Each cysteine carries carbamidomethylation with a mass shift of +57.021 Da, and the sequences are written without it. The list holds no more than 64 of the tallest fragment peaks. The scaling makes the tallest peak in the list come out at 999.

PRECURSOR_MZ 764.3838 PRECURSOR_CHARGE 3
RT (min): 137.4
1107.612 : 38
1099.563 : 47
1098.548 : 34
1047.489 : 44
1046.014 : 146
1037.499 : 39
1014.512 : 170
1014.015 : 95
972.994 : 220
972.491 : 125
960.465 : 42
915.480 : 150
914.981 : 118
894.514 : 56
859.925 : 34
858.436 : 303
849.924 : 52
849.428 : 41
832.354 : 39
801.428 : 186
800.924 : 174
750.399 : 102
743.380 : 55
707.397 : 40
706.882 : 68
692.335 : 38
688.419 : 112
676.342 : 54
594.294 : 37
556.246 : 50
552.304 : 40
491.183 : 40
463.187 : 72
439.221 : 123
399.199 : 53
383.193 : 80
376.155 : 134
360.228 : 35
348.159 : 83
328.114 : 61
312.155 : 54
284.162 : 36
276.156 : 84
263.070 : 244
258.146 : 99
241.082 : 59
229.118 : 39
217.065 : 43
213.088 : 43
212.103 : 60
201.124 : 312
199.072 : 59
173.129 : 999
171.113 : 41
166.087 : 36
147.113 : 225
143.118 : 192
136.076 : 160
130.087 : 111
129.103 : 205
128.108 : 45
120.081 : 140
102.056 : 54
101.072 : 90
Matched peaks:
m/z 147.113: y(1) +K
m/z 276.156: y(2) +E
m/z 439.221: y(3) +Y
m/z 552.304: y(4) +L
m/z 894.514: y(7) +SRV
m/z 1107.612: y(9) +NV
m/z 706.882: y(12)++ +GTF
m/z 750.399: y(13)++ +S
m/z 800.924: y(14)++ +T
m/z 858.436: y(15)++ +D
m/z 914.981: y(16)++ +I
m/z 972.491: y(17)++ +D
m/z 1046.014: y(18)++ +M(ox)
m/z 201.124: b(2) +TV
m/z 348.159: b(3) +M(ox)
m/z 463.187: b(4) +D
m/z 129.103: y(1)-H2O
m/z 130.087: y(1)-NH3
m/z 258.146: y(2)-H2O
m/z 849.428: y(15)-H2O++
m/z 849.924: y(15)-NH3++
m/z 1014.015: y(18)-CH4SO++
m/z 1037.499: y(18)-NH3++
m/z 284.162: b(3)-CH4SO
m/z 173.129: a(2)
m/z 229.118: internal DI
m/z 263.070: internal M(ox)D
m/z 376.155: internal M(ox)DI
m/z 491.183: internal M(ox)DID
m/z 102.056: imm. E
m/z 120.081: imm. F
m/z 136.076: imm. Y
m/z 801.428: y(14)++ isotope
m/z 915.480: y(16)++ isotope
m/z 972.994: y(17)++ isotope
m/z 1014.512: y(18)-CH4SO++ isotope
Matches: {"TVM(ox)DIDTSGTFNVSRVLYEK": 0.99}
Modifications: oxidation on M3
Chemical formula: C99H159N25O35S
Calculated mass: 2290.1151 Da
Intensity explained: 77%
Observed mass: 2290.130 Da

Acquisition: Origin (species): Homo sapiens. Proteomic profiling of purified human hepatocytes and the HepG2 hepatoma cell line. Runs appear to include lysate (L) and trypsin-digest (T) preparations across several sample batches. Enzyme used for proteolysis: trypsin. The spectra were recorded with HCD fragmentation.